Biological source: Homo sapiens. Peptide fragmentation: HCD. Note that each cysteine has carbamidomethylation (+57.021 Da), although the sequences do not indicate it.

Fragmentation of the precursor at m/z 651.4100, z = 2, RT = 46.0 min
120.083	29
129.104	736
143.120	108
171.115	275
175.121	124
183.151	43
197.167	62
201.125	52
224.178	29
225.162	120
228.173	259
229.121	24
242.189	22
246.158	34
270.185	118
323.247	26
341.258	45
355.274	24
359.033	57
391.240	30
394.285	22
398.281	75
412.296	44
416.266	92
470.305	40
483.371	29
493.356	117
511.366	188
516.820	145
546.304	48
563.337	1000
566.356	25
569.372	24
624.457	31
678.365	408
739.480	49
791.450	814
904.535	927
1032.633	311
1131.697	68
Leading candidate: RIKLIDFGLAR
How sure: almost certain, 99%
PTMs: none; Molecular formula: C60H104N18O14; Theoretical neutral mass: 1300.7979 Da; Intensity explained: 68%; Protein: Myosin light chain kinase, smooth muscle (MYLK, Q15746); Precursor neutral mass: 1300.805 Da; Order not fixed by the main ion series: R1-I2, G8-L9
Fragment ions:
120.083	29 (F immonium)
129.104	736 (?)
143.120	108 (int GL-CO)
171.115	275 (int GL)
175.121	124 (y1)
183.151	43 (?)
197.167	62 (?)
201.125	52 (int ID-CO)
224.178	29 (?)
225.162	120 (?)
228.173	259 (?)
229.121	24 (int ID)
242.189	22 (int IK)
246.158	34 (y2)
270.185	118 (?)
323.247	26 (?)
341.258	45 (?)
355.274	24 (int IKL)
359.033	57 (?)
391.240	30 (?)
394.285	22 (?)
398.281	75 (?)
412.296	44 (?)
416.266	92 (y4)
470.305	40 (int KLID)
483.371	29 (?)
493.356	117 (?)
511.366	188 (?)
516.820	145 (y9(2+))
546.304	48 (y5-NH3)
563.337	1000 (y5)
566.356	25 (?)
569.372	24 (?)
624.457	31 (b5)
678.365	408 (y6)
739.480	49 (?)
791.450	814 (y7)
904.535	927 (y8)
1032.633	311 (y9)
1131.697	68 (?)